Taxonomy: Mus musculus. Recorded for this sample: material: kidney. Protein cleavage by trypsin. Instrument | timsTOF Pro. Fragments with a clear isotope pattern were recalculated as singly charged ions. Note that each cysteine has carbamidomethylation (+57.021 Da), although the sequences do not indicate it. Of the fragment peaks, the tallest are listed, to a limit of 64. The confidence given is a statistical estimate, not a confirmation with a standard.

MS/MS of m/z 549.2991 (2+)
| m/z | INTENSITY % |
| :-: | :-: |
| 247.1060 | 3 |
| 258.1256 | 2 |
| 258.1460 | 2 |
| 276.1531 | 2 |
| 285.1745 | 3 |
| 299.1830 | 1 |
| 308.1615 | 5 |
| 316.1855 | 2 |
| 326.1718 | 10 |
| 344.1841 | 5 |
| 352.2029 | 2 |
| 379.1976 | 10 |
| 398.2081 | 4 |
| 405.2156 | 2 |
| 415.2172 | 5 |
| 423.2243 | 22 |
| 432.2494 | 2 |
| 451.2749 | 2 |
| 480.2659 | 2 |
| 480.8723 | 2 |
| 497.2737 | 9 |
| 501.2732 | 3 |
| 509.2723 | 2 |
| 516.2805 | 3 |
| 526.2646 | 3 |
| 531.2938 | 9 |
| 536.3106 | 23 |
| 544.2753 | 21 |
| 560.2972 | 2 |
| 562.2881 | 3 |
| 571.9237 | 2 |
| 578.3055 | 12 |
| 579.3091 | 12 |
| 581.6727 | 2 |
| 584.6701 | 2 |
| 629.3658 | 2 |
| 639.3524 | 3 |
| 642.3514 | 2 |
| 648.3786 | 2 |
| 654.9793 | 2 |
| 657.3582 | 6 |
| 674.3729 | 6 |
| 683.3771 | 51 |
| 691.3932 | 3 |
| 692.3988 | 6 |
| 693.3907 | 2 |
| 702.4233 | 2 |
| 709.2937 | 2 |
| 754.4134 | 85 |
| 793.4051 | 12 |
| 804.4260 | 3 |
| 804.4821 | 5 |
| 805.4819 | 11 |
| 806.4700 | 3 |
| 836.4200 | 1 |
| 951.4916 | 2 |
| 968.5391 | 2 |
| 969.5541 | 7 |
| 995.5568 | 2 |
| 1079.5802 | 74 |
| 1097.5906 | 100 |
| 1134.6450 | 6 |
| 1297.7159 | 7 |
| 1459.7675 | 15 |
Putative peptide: EK[+86.0368]AFLFEK
Conf.: 0.90
Mods: hydroxyisobutyrylation on K2 | Calculated mass: 1096.5805 Da | Precursor error: +2.9 ppm | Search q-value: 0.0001 | Taxon: Mus musculus | Observed mass: 1096.584 Da | Residues the ladder does not order: none
Peaks accounted for: {"y2-H2O": 258.1460, "y2": 276.1531, "a2": 316.1855, "b2-H2O": 326.1718, "b2": 344.1841, "y3-H2O": 405.2156, "b3": 415.2172, "y3": 423.2243, "y4": 536.3106, "b4-H2O": 544.2753, "b4": 562.2881, "b5-H2O": 657.3582, "y5": 683.3771, "y6": 754.4134, "b6-H2O": 804.4260, "b7": 951.4916, "y7": 968.5391, "p": 1097.5906}